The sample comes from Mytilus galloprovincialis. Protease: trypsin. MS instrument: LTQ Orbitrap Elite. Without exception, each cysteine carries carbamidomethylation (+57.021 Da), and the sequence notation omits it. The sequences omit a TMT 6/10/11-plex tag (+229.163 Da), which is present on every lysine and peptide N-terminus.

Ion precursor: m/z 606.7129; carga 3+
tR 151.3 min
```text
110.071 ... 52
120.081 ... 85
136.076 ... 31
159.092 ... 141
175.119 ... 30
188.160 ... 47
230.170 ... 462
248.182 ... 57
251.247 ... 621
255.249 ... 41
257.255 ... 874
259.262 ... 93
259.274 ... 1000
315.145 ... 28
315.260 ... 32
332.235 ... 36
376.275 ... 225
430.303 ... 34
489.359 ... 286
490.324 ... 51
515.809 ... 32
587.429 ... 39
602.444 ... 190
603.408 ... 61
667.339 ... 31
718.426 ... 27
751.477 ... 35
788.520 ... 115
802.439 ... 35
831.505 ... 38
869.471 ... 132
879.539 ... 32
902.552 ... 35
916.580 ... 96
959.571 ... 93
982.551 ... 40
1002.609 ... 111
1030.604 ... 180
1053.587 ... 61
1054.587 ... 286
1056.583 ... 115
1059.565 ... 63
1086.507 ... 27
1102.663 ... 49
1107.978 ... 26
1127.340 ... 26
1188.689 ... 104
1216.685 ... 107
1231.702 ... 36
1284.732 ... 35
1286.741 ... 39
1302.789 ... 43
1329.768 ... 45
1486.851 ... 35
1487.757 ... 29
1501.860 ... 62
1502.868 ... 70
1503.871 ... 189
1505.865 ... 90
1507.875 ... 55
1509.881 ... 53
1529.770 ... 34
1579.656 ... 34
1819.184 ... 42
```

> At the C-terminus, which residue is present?
The residue is lysine (K).

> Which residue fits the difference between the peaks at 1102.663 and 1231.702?
Gap 129.039: glutamate (E), residue mass 129.043.

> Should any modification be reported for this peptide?
Negative.

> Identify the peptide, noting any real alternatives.
KEWGAWILK
Certainty: 99%

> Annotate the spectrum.
376.275 y1 | 489.359 y2 | 602.444 y3 | 788.520 y4 | 916.580 y6 | 1102.663 y7 | 1231.702 y8 | 587.429 b1 | 902.552 b3 | 959.571 b4 | 1030.604 b5 | 515.809 b5^2 | 1216.685 b6 | 1329.768 b7 | 1002.609 a5 | 1188.689 a6 | 315.145 internal-WGA | 159.092 imm(W) | 230.170 tag ion

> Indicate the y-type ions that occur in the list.
y1, y2, y3, y4, y6, y7 and y8.

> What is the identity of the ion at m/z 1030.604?
The ion at m/z 1030.604 is b5, corresponding to the first 5 residues (KEWGA), charge 1+.